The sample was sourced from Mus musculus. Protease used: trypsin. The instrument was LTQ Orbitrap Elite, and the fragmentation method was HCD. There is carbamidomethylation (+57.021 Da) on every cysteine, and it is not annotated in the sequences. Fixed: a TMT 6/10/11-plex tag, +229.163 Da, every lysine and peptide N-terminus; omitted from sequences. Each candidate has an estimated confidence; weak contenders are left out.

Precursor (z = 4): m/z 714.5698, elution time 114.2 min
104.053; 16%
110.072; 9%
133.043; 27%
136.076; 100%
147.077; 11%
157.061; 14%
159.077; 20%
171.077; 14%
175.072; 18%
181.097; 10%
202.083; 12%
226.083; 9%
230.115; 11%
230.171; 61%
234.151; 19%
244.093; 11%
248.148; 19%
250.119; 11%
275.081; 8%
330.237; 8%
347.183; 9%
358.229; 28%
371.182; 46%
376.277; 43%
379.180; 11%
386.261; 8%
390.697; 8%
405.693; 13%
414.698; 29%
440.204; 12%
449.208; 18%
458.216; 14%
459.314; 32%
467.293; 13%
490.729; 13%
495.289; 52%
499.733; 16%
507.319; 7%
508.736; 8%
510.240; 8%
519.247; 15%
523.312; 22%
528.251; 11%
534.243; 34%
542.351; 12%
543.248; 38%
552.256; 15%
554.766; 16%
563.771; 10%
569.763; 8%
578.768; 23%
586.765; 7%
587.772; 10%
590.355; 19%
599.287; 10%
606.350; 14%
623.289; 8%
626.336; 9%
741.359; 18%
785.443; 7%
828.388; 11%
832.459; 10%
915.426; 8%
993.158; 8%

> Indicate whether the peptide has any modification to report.
Yes, specifically oxidation on M19 and oxidation on M20.

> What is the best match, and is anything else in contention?
QHMDSSTSAASSSNYCNQM[Oxidation]M[Oxidation]K [0.99]

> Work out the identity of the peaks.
[(376.277, "y1"), (523.312, "y2"), (358.229, "b1"), (495.289, "b2"), (248.148, "b2++"), (626.336, "b3"), (741.359, "b4"), (371.182, "b4++"), (828.388, "b5"), (414.698, "b5++"), (915.426, "b6"), (458.216, "b6++"), (508.736, "b7++"), (552.256, "b8++"), (587.772, "b9++"), (623.289, "b10++"), (459.314, "y2-CH4SO"), (606.350, "y3-CH4SO"), (405.693, "b5-H2O++"), (449.208, "b6-H2O++"), (499.733, "b7-H2O++"), (543.248, "b8-H2O++"), (578.768, "b9-H2O++"), (330.237, "a1"), (467.293, "a2"), (147.077, "internal SS-CO"), (157.061, "internal SS-H2O"), (159.077, "internal SA"), (175.072, "internal SS"), (202.083, "internal SN"), (230.115, "internal SAA"), (275.081, "internal CN"), (104.053, "Imm-M"), (110.072, "Imm-H"), (133.043, "Imm-C(cam)"), (136.076, "Imm-Y"), (230.171, "tag ion")]

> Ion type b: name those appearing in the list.
b1, b2, b3, b4, b5, b6, b7, b8, b9 and b10.

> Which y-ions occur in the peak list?
y1 and y2.